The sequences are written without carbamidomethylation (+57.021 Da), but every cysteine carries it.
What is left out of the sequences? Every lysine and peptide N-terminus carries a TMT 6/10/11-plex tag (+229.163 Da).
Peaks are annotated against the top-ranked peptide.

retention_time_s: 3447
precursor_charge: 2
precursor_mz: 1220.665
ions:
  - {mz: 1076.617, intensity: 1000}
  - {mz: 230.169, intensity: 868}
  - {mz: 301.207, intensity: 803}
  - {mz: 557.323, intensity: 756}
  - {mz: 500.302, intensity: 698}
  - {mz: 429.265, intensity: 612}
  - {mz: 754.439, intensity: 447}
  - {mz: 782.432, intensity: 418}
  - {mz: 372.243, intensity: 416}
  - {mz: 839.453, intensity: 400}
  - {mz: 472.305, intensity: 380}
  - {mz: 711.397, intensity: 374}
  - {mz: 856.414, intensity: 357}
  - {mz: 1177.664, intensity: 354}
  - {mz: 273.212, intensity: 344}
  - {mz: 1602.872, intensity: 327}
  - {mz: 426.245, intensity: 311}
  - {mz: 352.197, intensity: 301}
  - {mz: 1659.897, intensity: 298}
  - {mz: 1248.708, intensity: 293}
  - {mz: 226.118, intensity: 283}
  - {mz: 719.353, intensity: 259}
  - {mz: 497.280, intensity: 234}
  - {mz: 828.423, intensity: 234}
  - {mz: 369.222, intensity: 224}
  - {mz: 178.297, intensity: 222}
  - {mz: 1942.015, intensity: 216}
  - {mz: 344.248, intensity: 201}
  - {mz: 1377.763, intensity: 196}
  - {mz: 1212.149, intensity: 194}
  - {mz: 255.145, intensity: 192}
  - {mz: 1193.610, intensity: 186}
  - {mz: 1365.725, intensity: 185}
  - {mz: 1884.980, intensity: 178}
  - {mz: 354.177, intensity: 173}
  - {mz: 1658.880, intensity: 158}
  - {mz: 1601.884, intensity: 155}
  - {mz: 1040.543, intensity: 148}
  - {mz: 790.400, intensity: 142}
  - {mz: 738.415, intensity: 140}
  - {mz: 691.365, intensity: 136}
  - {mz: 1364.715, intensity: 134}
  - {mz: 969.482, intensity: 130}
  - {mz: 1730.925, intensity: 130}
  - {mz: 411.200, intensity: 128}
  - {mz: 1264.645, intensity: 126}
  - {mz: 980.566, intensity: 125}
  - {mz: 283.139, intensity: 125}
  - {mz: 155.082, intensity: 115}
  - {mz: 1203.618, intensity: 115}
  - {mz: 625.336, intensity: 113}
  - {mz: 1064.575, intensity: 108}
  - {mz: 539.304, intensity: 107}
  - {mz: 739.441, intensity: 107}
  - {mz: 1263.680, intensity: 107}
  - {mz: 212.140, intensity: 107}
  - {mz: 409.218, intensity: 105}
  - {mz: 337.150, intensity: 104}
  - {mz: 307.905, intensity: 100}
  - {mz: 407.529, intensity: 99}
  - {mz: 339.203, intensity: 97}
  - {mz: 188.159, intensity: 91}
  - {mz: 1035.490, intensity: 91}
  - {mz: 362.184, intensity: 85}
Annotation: 1076.617 -> y11, 230.169 -> whole tag, 301.207 -> b1, 557.323 -> b5, 500.302 -> b4, 429.265 -> b3, 754.439 -> a8, 782.432 -> b8, 372.243 -> b2, 839.453 -> b9, 472.305 -> a4, 711.397 -> b7, 1177.664 -> y12, 273.212 -> a1, 426.245 -> y4, 352.197 -> y3-NH3, 1659.897 -> y17 M+1, 1248.708 -> y13, 226.118 -> internal-PQ, 497.280 -> y5, 369.222 -> y3, 344.248 -> a2, 1212.149 -> p-NH3++, 255.145 -> y2-NH3, 1365.725 -> b14 M+1, 354.177 -> internal-PQQ, 1658.880 -> y17, 1601.884 -> y16, 738.415 -> y7, 1364.715 -> b14, 411.200 -> internal-GPQQ, 283.139 -> internal-GPQ, 155.082 -> internal-GP, 625.336 -> y6, 1064.575 -> b11, 409.218 -> y4-NH3, 339.203 -> internal-PGAL
Plausible peptides:
1. AAGAGPGAGPQQATPGALLQAGPPR [high, 99%]
Elemental formula: C103[13C]4H175N32[15N]O32
Cleavages seen: 17 of 24
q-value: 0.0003
Protein: U5 small nuclear ribonucleoprotein 40 kDa protein (Snrnp40, Q6PE01)
Position in protein: 28-52
Species: Mus musculus
Observed mass: 2439.315 Da
Peptide ends: one end was not made by the enzyme
Order not fixed by the main ion series: P6-G7, P10-Q11, P15-L18, P23-R25

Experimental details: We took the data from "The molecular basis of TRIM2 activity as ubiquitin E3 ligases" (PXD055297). Species in the dataset: Homo sapiens and Mus musculus. Sample conditions: method: TMT isobaric labelling, high pH reversed-phase fractionation, nanoLC-MS/MS DDA; fraction: fraction 10. The digestion used trypsin. Note that fragmentation was by HCD.